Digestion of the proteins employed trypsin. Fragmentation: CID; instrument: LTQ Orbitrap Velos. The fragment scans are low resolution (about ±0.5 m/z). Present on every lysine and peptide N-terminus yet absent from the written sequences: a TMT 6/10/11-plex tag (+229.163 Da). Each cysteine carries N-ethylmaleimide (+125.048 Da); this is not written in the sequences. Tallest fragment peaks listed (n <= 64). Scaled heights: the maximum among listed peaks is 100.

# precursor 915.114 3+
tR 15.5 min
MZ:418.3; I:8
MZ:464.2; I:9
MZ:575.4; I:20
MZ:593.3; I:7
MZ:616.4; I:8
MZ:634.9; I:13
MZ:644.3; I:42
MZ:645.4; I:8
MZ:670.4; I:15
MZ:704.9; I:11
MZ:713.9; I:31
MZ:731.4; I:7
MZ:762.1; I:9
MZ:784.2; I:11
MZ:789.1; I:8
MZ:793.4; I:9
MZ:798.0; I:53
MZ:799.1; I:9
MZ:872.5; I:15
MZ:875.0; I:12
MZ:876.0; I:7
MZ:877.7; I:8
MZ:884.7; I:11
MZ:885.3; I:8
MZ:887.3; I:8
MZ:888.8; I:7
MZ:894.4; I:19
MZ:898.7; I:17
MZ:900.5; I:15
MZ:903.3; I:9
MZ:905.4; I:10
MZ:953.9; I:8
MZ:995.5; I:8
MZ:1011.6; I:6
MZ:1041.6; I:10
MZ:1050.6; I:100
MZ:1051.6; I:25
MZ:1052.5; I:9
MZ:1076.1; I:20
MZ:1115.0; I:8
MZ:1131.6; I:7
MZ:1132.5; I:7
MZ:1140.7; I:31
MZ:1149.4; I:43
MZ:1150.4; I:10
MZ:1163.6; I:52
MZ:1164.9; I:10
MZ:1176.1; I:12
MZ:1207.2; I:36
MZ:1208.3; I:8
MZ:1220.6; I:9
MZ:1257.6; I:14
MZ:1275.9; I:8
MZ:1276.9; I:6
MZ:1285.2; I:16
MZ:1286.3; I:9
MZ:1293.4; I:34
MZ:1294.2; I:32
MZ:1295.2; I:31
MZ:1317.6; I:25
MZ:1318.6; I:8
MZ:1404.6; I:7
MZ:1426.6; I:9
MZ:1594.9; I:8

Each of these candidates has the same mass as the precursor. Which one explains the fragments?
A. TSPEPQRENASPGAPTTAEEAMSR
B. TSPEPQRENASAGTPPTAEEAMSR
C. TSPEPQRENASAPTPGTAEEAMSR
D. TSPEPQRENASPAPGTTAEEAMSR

The answer is TSPEPQRENASPAPGTTAEEAMSR, option D. Matched b and y ions per candidate: 25 for A, 21 for B, 25 for C and 30 for D.

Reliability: 99%
Peak identities:
418.3 → b(2)+
464.2 → y(4)+
593.3 → y(5)+
616.4 → a(4)+
634.9 → b(9)++
644.3 → b(4)+
645.4 → b(4)+ iso1
670.4 → b(10)++
713.9 → b(11)++
789.1 → b(13)-H2O++
793.4 → y(7)+
798.0 → b(13)++
875.0 → b(15)++
894.4 → y(8)+
995.5 → y(9)+
1011.6 → b(18)++
1041.6 → y(20)-H2O++
1050.6 → y(20)++
1076.1 → b(19)++
1115.0 → y(21)++
1140.7 → b(20)++
1149.4 → y(11)+
1150.4 → y(11)+ iso1
1163.6 → y(22)++
1176.1 → b(21)++
1207.2 → y(23)++
1220.6 → y(12)+
1285.2 → b(23)++
1317.6 → y(13)+
1318.6 → y(13)+ iso1
1404.6 → y(14)+
1426.6 → b(11)+
1594.9 → b(13)+